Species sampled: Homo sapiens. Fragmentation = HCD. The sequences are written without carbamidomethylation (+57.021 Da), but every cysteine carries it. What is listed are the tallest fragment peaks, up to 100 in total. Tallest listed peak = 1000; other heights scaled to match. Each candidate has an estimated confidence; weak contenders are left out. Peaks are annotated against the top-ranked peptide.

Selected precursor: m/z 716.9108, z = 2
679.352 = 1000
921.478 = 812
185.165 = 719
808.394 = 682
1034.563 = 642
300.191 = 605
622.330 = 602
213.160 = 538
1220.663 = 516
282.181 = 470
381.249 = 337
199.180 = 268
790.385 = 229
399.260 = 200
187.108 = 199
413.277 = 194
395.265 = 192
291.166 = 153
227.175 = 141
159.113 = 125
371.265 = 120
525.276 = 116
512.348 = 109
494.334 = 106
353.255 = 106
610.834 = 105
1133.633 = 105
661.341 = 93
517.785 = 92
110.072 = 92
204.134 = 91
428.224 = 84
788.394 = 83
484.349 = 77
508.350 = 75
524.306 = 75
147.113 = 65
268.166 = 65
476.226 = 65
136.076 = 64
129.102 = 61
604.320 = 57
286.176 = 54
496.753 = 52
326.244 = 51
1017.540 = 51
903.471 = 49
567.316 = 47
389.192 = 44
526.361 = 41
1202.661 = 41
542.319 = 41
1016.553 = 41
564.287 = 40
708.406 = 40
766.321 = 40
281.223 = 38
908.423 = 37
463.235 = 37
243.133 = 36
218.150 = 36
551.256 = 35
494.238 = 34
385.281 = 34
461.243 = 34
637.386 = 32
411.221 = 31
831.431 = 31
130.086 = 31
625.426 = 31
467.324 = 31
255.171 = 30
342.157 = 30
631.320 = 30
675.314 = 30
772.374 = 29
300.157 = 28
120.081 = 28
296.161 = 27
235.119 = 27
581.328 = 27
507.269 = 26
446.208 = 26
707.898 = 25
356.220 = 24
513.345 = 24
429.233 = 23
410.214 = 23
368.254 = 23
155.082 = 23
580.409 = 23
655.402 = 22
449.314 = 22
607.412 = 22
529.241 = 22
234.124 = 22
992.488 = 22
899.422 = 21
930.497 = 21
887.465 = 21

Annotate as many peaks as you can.
679.352 → y7
921.478 → y9
185.165 → a2
808.394 → y8
1034.563 → y10
300.191 → b3
622.330 → y6
213.160 → b2
1220.663 → y12
282.181 → b3-H2O
381.249 → b4-H2O
199.180 → internal-LL-CO
790.385 → y8-H2O
399.260 → b4
187.108 → y2-NH3
413.277 → internal-SVLL
291.166 → y3
227.175 → internal-LL
371.265 → a4
525.276 → y5
512.348 → b5
494.334 → b5-H2O
610.834 → y12^2
1133.633 → y11
661.341 → y7-H2O
517.785 → y10^2
110.072 → imm. H
204.134 → y2
428.224 → y4
484.349 → a5
147.113 → y1
268.166 → internal-VSV-H2O
476.226 → internal-PPHSG
129.102 → y1-H2O
604.320 → y6-H2O
286.176 → internal-VSV
326.244 → internal-VLL
1017.540 → y10-NH3
903.471 → y9-H2O
567.316 → y11^2
389.192 → internal-GPPH
1202.661 → y12-H2O
1016.553 → y10-H2O
243.133 → internal-LE
461.243 → y9^2
130.086 → y1-NH3
625.426 → b6
300.157 → internal-LEG
235.119 → internal-PH
507.269 → y5-H2O
356.220 → internal-LLE
410.214 → y4-H2O
155.082 → internal-GP
607.412 → b6-H2O

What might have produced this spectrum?
LVSVLLEGPPHSGK
ID confidence: high

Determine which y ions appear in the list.
y1, y2, y3, y4, y5, y6, y7, y8, y9, y10, y11 and y12.

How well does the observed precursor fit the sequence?
The m/z calculates to 716.9116, so the error is -1.1 ppm.

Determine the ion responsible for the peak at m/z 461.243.
Identity of m/z 461.243: y9^2 - the last 9 residues (LEGPPHSGK), charge 2+.